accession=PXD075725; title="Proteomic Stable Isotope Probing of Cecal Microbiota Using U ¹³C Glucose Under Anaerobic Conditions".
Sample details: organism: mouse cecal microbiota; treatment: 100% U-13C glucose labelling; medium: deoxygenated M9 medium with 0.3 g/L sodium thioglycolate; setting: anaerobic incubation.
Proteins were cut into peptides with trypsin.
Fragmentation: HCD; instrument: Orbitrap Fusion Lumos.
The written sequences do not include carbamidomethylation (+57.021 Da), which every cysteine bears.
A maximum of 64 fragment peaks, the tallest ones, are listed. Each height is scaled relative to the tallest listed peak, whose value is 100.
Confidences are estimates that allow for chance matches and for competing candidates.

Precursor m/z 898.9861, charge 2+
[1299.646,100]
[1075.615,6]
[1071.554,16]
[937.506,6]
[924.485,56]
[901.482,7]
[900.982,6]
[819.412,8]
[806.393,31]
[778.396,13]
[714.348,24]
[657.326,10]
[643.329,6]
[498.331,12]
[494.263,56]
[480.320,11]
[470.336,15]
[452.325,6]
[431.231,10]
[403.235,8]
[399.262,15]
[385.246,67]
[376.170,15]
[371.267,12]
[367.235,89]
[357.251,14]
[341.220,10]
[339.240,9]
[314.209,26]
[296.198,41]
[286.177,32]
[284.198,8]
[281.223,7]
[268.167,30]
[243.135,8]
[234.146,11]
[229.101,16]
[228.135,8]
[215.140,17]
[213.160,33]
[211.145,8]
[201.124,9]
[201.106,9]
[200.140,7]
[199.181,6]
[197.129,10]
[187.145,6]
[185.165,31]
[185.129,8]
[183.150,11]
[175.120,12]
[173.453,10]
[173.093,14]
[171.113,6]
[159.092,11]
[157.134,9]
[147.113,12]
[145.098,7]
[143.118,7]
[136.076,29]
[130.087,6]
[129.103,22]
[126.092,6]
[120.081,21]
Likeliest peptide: VLTAIPMFPIGYPYSK (near certain, 99%)
PTMs: none; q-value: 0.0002
Peak identities:
1299.646 → y11
367.235 → b4-H2O
385.246 → b4
494.263 → y4
924.485 → y8
296.198 → b3-H2O
213.160 → b2
286.177 → internal LTA
185.165 → a2
268.167 → internal PIG
136.076 → imm. Y
314.209 → b3
714.348 → y6
129.103 → y1-H2O
120.081 → imm. F
215.140 → internal LT
1071.554 → y9
229.101 → internal PM
470.336 → a5
376.170 → internal PMF
399.262 → internal LTAI
357.251 → a4
173.093 → internal TA
147.113 → y1
498.331 → b5
480.320 → b5-H2O
234.146 → y2
183.150 → internal IP-CO
431.231 → internal PIGY
657.326 → y5
197.129 → internal LT-H2O
157.134 → internal AI-CO
201.106 → internal PM-CO
185.129 → internal AI
211.145 → internal IP
145.098 → internal TA-CO
143.118 → internal IG-CO
171.113 → internal IG
187.145 → internal LT-CO
643.329 → internal PMFPIG
130.087 → y1-NH3